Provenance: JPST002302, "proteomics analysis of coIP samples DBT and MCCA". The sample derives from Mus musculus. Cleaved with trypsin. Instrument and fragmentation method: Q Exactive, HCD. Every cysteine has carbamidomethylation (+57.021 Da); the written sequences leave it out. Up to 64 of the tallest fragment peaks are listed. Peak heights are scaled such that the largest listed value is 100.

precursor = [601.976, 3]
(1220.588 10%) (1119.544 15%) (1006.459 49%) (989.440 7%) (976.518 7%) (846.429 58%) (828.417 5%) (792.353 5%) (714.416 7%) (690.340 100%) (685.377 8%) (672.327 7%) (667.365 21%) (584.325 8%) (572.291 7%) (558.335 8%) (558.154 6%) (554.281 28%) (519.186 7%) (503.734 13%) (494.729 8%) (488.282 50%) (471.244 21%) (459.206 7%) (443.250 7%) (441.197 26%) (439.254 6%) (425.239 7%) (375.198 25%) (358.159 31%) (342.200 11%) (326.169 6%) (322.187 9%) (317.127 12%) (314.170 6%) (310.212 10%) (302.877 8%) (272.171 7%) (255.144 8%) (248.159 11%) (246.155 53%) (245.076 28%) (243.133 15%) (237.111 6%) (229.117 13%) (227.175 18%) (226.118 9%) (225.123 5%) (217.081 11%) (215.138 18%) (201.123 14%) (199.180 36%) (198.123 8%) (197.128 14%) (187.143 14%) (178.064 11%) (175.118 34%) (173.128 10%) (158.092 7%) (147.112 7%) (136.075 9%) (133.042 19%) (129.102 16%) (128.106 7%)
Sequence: ILDELTLCK[Formyl]SDLEAR
Assignment confidence: high
PTMs: formylation on K9; Monoisotopic mass: 1802.9084 Da; Cleavages seen: 12 of 14; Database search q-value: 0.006; Measured neutral mass: 1802.906 Da; Stretches of unproven order: S10-D11
Marked peaks:
(1220.588 10%)(y10) (1119.544 15%)(y9) (1006.459 49%)(y8) (989.440 7%)(y8-NH3) (976.518 7%)(?) (846.429 58%)(y7) (828.417 5%)(y7-H2O) (792.353 5%)(?) (714.416 7%)(?) (690.340 100%)(y6) (685.377 8%)(b6) (672.327 7%)(y6-H2O) (667.365 21%)(b6-H2O) (584.325 8%)(b5) (572.291 7%)(?) (558.335 8%)(?) (558.154 6%)(?) (554.281 28%)(?) (519.186 7%)(int(CK[Formyl]SD)) (503.734 13%)(y8 2+) (494.729 8%)(y8-H2O 2+) (488.282 50%)(y4) (471.244 21%)(b4) (459.206 7%)(int(DELT)) (443.250 7%)(a4) (441.197 26%)(?) (439.254 6%)(?) (425.239 7%)(?) (375.198 25%)(y3) (358.159 31%)(int(LDE)) (342.200 11%)(b3) (326.169 6%)(?) (322.187 9%)(?) (317.127 12%)(int(CK[Formyl])) (314.170 6%)(int(LEA)) (310.212 10%)(?) (302.877 8%)(?) (272.171 7%)(?) (255.144 8%)(?) (248.159 11%)(?) (246.155 53%)(y2) (245.076 28%)(int(DE)) (243.133 15%)(int(EL)) (237.111 6%)(?) (229.117 13%)(int(LD)) (227.175 18%)(b2) (226.118 9%)(?) (225.123 5%)(int(EL-H2O)) (217.081 11%)(int(DE-CO)) (215.138 18%)(int(LT)) (201.123 14%)(int(LD-CO)) (199.180 36%)(a2) (198.123 8%)(?) (197.128 14%)(int(LT-H2O)) (187.143 14%)(int(LT-CO)) (178.064 11%)(?) (175.118 34%)(y1) (173.128 10%)(?) (158.092 7%)(y1-NH3) (147.112 7%)(?) (136.075 9%)(?) (133.042 19%)(immonium C(cam)) (129.102 16%)(?) (128.106 7%)(?)